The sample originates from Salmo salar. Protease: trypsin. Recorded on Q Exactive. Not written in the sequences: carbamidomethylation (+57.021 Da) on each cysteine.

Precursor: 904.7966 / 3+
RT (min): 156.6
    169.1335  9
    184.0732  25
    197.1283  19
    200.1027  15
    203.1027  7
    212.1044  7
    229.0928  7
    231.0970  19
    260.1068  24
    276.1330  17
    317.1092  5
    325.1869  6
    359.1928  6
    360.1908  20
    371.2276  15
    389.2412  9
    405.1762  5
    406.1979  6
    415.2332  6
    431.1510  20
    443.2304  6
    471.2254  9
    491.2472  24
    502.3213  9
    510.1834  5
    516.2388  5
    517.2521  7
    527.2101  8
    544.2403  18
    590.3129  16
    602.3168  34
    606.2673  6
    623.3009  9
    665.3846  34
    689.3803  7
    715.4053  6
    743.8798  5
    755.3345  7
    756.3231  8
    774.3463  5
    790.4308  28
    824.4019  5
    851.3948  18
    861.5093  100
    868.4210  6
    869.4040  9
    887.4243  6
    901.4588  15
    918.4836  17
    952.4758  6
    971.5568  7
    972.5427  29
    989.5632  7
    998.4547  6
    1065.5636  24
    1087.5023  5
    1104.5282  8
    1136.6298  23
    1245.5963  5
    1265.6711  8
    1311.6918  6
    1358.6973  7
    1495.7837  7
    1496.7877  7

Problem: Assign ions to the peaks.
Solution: 389.2412 = y3 +ELK, 502.3213 = y4 +L, 665.3846 = y5 +Y, 861.5093 = y7 +PV, 989.5632 = y8 +Q, 1136.6298 = y9 +F, 1265.6711 = y10 +E, 317.1092 = b3 +SDN, 431.1510 = b4 +N, 544.2403 = b5 +I, 1104.5282 = b10, 371.2276 = y3-H2O, 971.5568 = y8-H2O, 972.5427 = y8-NH3, 527.2101 = b5-NH3, 755.3345 = b7-H2O, 756.3231 = b7-NH3, 868.4210 = b8-H2O, 869.4040 = b8-NH3, 1087.5023 = b10-NH3, 516.2388 = a5, 169.1335 = internal-PV-CO, 197.1283 = internal-PV, 203.1027 = internal-TE-CO, 229.0928 = internal-NN, 231.0970 = internal-TE, 276.1330 = internal-FQ, 325.1869 = internal-QPV, 360.1908 = internal-PVY, 405.1762 = internal-EFQ, 406.1979 = internal-YLE, 602.3168 = internal-PVYLE, 715.4053 = internal-PVYLEL

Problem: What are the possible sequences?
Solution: SDNNIQTIFAITEEFQPVYLELK, probability 0.99

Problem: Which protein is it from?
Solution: Integrin beta (ITB1, C0HBK5), residues 327 to 349.

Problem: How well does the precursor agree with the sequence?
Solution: m/z calculated: 904.7971. Resulting error: -0.5 ppm.

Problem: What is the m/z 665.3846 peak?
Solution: Peak at m/z 665.3846, assigned y5: the last 5 residues (YLELK), charge 1+.